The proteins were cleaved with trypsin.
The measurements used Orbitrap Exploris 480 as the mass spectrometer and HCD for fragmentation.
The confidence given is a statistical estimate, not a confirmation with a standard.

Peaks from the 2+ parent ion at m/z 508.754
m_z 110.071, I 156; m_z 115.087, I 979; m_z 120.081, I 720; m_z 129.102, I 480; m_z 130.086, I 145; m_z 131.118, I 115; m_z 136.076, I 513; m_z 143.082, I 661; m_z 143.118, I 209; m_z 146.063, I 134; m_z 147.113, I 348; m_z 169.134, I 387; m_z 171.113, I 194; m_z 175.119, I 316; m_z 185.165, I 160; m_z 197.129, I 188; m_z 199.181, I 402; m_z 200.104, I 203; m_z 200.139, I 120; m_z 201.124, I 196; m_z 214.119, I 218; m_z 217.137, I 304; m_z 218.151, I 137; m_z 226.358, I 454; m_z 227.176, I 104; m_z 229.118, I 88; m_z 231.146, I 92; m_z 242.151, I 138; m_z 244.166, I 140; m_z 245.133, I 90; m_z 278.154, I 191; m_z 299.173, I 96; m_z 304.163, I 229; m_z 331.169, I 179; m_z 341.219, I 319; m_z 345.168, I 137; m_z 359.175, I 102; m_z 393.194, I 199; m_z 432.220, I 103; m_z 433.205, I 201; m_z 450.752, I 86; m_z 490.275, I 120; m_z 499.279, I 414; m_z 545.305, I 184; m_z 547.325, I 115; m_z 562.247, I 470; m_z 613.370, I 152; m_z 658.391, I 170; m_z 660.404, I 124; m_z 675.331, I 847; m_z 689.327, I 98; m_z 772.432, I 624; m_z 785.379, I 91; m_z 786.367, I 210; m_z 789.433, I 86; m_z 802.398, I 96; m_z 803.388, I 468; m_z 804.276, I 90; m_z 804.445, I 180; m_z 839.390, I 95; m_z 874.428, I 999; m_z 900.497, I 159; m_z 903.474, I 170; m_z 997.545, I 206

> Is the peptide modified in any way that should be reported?
Yes. The peptide carries the following: carbamylation on the N-terminus.

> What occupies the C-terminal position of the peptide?
Arginine, written R.

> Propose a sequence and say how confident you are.
1. (carb)-VAQLEEER (probable, 85%)

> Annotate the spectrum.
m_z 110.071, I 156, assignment n/a; m_z 115.087, I 979, assignment a1; m_z 120.081, I 720, assignment n/a; m_z 129.102, I 480, assignment n/a; m_z 130.086, I 145, assignment n/a; m_z 131.118, I 115, assignment n/a; m_z 136.076, I 513, assignment n/a; m_z 143.082, I 661, assignment b1; m_z 143.118, I 209, assignment n/a; m_z 146.063, I 134, assignment n/a; m_z 147.113, I 348, assignment n/a; m_z 169.134, I 387, assignment n/a; m_z 171.113, I 194, assignment n/a; m_z 175.119, I 316, assignment y1; m_z 185.165, I 160, assignment n/a; m_z 197.129, I 188, assignment n/a; m_z 199.181, I 402, assignment n/a; m_z 200.104, I 203, assignment n/a; m_z 200.139, I 120, assignment n/a; m_z 201.124, I 196, assignment n/a; m_z 214.119, I 218, assignment b2; m_z 217.137, I 304, assignment n/a; m_z 218.151, I 137, assignment n/a; m_z 226.358, I 454, assignment n/a; m_z 227.176, I 104, assignment n/a; m_z 229.118, I 88, assignment n/a; m_z 231.146, I 92, assignment n/a; m_z 242.151, I 138, assignment n/a; m_z 244.166, I 140, assignment n/a; m_z 245.133, I 90, assignment n/a; m_z 278.154, I 191, assignment n/a; m_z 299.173, I 96, assignment n/a; m_z 304.163, I 229, assignment y2; m_z 331.169, I 179, assignment n/a; m_z 341.219, I 319, assignment n/a; m_z 345.168, I 137, assignment n/a; m_z 359.175, I 102, assignment n/a; m_z 393.194, I 199, assignment y6-H2O^2+; m_z 432.220, I 103, assignment n/a; m_z 433.205, I 201, assignment y3; m_z 450.752, I 86, assignment n/a; m_z 490.275, I 120, assignment n/a; m_z 499.279, I 414, assignment n/a; m_z 545.305, I 184, assignment n/a; m_z 547.325, I 115, assignment n/a; m_z 562.247, I 470, assignment y4; m_z 613.370, I 152, assignment n/a; m_z 658.391, I 170, assignment n/a; m_z 660.404, I 124, assignment n/a; m_z 675.331, I 847, assignment y5; m_z 689.327, I 98, assignment n/a; m_z 772.432, I 624, assignment n/a; m_z 785.379, I 91, assignment y6-H2O; m_z 786.367, I 210, assignment y6-NH3; m_z 789.433, I 86, assignment n/a; m_z 802.398, I 96, assignment n/a; m_z 803.388, I 468, assignment y6; m_z 804.276, I 90, assignment n/a; m_z 804.445, I 180, assignment n/a; m_z 839.390, I 95, assignment n/a; m_z 874.428, I 999, assignment y7; m_z 900.497, I 159, assignment n/a; m_z 903.474, I 170, assignment n/a; m_z 997.545, I 206, assignment n/a